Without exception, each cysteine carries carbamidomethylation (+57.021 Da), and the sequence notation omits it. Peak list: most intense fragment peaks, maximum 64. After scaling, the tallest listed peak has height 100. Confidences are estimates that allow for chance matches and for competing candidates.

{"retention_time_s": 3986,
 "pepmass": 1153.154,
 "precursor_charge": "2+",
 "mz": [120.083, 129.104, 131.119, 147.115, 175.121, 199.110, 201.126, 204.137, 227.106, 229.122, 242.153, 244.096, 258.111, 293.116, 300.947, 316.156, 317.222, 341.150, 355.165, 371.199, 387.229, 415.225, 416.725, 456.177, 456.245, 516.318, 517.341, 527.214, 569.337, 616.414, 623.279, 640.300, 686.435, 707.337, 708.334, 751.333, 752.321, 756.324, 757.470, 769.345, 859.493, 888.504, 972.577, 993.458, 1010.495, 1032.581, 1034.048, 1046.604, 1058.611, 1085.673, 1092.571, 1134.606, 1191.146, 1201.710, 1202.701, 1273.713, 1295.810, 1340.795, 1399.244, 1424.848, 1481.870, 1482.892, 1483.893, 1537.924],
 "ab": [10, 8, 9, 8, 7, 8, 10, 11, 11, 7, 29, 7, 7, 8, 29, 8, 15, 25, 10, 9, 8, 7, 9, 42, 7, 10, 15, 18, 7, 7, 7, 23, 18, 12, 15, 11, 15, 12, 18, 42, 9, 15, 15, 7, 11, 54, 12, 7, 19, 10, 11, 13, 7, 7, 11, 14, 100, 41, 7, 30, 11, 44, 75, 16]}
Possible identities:
1. LQPENDALEPIILNEVSILGK - confident, 99%
Modifications: none; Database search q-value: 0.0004; Taxon: Carnobacterium maltaromaticum; Measured neutral mass: 2304.293 Da; Residues whose order the peaks leave open: L1-Q2, P3-A7, P10-I11, N14-E15, S17-I18
Annotated peaks:
m/z 147.115: y1 +K
m/z 204.137: y2 +G
m/z 317.222: y3 +L
m/z 517.341: y5 +SI
m/z 616.414: y6 +V
m/z 859.493: y8 +NE
m/z 972.577: y9 +L
m/z 1085.673: y10 +I
m/z 1295.810: y12 +PI
m/z 1424.848: y13 +E
m/z 1537.924: y14 +L
m/z 1032.581: y19++
m/z 242.153: b2 +LQ
m/z 1010.495: b9
m/z 129.104: y1-H2O
m/z 751.333: b7-NH3
m/z 993.458: b9-NH3
m/z 316.156: internal-EVS
m/z 341.150: internal-PEN
m/z 355.165: internal-QPE
m/z 456.177: internal-PEND
m/z 527.214: internal-PENDA
m/z 640.300: internal-PENDAL

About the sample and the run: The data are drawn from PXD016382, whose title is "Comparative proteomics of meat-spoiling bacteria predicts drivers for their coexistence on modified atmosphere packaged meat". Conditions of this sample: material: bacterial cells; medium: meat simulation medium; time: exponential growth phase. Proteolysis: trypsin. Spectra were acquired by HCD fragmentation; the instrument was Q Exactive HF-X.